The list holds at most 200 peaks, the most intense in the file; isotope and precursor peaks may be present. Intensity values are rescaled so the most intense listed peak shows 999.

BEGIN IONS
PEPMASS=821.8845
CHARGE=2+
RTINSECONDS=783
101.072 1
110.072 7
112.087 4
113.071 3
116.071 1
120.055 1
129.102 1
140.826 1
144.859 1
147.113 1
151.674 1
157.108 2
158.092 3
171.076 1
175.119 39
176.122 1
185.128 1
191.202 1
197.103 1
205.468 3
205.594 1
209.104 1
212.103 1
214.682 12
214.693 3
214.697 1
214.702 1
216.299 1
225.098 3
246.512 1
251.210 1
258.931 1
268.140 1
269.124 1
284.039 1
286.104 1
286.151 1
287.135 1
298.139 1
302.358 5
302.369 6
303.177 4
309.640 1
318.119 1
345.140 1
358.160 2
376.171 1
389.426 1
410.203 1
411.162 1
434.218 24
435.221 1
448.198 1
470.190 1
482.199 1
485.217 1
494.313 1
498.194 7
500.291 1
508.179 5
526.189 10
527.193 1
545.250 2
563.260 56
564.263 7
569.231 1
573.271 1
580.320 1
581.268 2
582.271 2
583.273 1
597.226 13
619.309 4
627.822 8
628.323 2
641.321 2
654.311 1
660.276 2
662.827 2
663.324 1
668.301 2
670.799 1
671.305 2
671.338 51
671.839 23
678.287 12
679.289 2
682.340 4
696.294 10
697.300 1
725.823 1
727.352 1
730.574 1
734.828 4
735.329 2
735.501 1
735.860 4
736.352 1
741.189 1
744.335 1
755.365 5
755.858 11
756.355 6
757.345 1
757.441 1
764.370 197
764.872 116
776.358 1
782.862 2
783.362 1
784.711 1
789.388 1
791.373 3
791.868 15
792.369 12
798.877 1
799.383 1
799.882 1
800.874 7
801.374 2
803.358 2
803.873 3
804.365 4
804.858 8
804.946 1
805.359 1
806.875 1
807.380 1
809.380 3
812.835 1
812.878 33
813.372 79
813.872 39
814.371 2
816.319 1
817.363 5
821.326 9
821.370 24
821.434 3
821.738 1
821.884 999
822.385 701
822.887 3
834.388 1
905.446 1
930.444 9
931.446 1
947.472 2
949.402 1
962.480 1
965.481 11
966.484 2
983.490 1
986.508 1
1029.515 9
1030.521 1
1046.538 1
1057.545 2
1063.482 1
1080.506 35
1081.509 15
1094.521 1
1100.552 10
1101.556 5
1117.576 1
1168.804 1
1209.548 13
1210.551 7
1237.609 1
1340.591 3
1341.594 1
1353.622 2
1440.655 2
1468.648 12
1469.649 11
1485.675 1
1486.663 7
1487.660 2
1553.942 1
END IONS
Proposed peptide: DGESHAVIRDEMQR
Conf.: confident
Chemical formula: C65H107N23O25S
Monoisotopic mass: 1641.7529 Da
Matched intensity: 92%
Bonds covered: 13 of 13
Precursor neutral mass: 1641.754 Da
Order taken from the database: none
Peak labels:
- 175.119: y1
- 303.177: y2
- 434.218: y3
- 563.260: y4
- 678.287: y5
- 834.388: y6
- 947.472: y7
- 1046.538: y8
- 1117.576: y9
- 627.822: y10 2+
- 671.338: y11 2+
- 735.860: y12 2+
- 764.370: y13 2+
- 526.189: b5
- 597.226: b6
- 696.294: b7
- 809.380: b8
- 965.481: b9
- 1080.506: b10
- 1209.548: b11
- 1340.591: b12
- 670.799: b12 2+
- 1468.648: b13
- 734.828: b13 2+
- 157.108: y1-H2O
- 158.092: y1-NH3
- 286.151: y2-NH3
- 545.250: y4-H2O
- 660.276: y5-H2O
- 817.363: y6-NH3
- 930.444: y7-NH3
- 1029.515: y8-NH3
- 1100.552: y9-NH3
- 1237.609: y10-NH3
- 619.309: y10-NH3 2+
- 662.827: y11-NH3 2+
- 727.352: y12-NH3 2+
- 755.365: y13-H2O 2+
- 755.858: y13-NH3 2+
- 508.179: b5-H2O
- 791.373: b8-H2O
- 1063.482: b10-NH3
- 725.823: b13-H2O 2+
- 498.194: a5
- 569.231: a6
- 668.301: a7
- 1440.655: a13
- 812.878: parent-H2O 2+
- 813.372: parent-NH3 2+
- 821.884: parent 2+
- 197.103: int. SH-CO
- 209.104: int. HA
- 225.098: int. SH
- 411.162: int. GESH
- 101.072: imm(Q)
- 110.072: imm(H)
- 112.087: imm(R-NH3)
- 176.122: y1 13C
- 435.221: y3 13C
- 527.193: b5 13C
- 564.263: y4 13C
- 628.323: y10 2+ 13C
- 663.324: y11-NH3 2+ 13C
- 671.839: y11 2+ 13C
- 679.289: y5 13C
- 697.300: b7 13C
- 735.329: b13 2+ 13C
- 756.355: y13-NH3 2+ 13C
- 764.872: y13 2+ 13C
- 813.872: parent-NH3 2+ 13C
- 814.371: parent-NH3 2+ 13C2
- 822.385: parent 2+ 13C
- 822.887: parent 2+ 13C2
- 931.446: y7-NH3 13C
- 966.484: b9 13C
- 1030.521: y8-NH3 13C
- 1081.509: b10 13C
- 1101.556: y9-NH3 13C
- 1210.551: b11 13C
- 1341.594: b12 13C
- 1469.649: b13 13C

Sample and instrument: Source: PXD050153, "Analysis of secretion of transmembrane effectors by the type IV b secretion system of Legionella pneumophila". Organism: Legionella pneumophila. Protease for the digest: trypsin. The spectra come from Q Exactive, and fragmentation was by HCD.